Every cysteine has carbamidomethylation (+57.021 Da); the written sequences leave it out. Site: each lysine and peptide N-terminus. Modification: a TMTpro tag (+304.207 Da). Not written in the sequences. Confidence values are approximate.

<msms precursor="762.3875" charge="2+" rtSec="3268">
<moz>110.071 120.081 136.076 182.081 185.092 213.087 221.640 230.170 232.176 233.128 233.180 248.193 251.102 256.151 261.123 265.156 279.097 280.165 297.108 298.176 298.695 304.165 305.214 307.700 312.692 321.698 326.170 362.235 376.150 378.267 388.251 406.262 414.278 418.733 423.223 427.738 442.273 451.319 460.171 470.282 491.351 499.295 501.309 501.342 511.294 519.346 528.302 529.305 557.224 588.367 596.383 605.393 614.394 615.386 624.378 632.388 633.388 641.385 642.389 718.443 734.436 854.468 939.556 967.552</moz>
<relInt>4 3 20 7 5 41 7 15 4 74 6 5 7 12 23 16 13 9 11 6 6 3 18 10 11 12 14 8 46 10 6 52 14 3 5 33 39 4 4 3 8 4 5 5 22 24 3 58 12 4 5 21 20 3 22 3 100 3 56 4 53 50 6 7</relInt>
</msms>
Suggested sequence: HSLPDLPYDY
Confidence: confident, 99%
Chemical formula: C65[13C]7H103N13[15N]2O21
Monoisotopic mass: 1522.7628 Da
Mass error: -1.6 ppm
Share of listed intensity explained: 46%
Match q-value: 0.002
Protein: Superoxide dismutase [Mn], mitochondrial (SOD2, P04179)
Organism: Homo sapiens
Neutral mass: 1522.760 Da
Cleavage: one end was not made by the enzyme
Residues the ladder does not order: P4-D5
Peak assignments:
  110.071 imm(H)
  136.076 imm(Y)
  182.081 y1+
  279.097 y2-H2O+
  280.165 internal SLP-H2O
  297.108 y2+
  298.176 internal SLP
  305.214 intact tag
  326.170 internal LPD
  376.150 internal PYD
  414.278 a1+
  418.733 b5-H2O++
  423.223 internal PDLP
  427.738 b5++
  442.273 b1+
  460.171 y3+
  501.309 a2+
  511.294 b2-H2O+
  529.305 b2+
  557.224 y4+
  614.394 a3+
  624.378 b3-H2O+
  642.389 b3+
  854.468 b5+
  939.556 a6+
  967.552 b6+

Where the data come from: Taxon: Homo sapiens. Sample details: strain: PC3; fraction: 5. The digestion used trypsin. Instrument: Q Exactive, HCD.